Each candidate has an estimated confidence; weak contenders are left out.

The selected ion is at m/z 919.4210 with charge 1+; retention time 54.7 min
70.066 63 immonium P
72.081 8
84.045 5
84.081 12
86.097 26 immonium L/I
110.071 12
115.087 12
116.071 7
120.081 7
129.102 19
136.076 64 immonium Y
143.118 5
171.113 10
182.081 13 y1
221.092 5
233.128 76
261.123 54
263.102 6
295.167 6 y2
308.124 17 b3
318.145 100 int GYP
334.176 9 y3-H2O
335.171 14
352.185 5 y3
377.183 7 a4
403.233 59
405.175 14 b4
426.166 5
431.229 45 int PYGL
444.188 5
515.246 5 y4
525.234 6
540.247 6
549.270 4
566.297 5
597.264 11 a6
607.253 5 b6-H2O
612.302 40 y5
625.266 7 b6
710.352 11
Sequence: SGYPYGLY (near certain)
Modified residues: none
Formula: C45H58N8O13
Intensity explained: 55%
Bonds covered: 5 of 7
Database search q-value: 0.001
Source protein: Cuticle protein 16.5 (HERILL_LOCUS4721, A0A7R8UJ62)
Protein positions: 99-106
Species: Hermetia illucens
Observed mass: 918.414 Da
Residues the ladder does not order: S1-Y3

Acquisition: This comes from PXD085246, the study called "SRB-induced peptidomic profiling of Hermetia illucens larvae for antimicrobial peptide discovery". The sample material stems from Hermetia illucens. Data were acquired on peptides that had not been treated with a protease. Note that the data were acquired on Q Exactive HF-X with HCD fragmentation.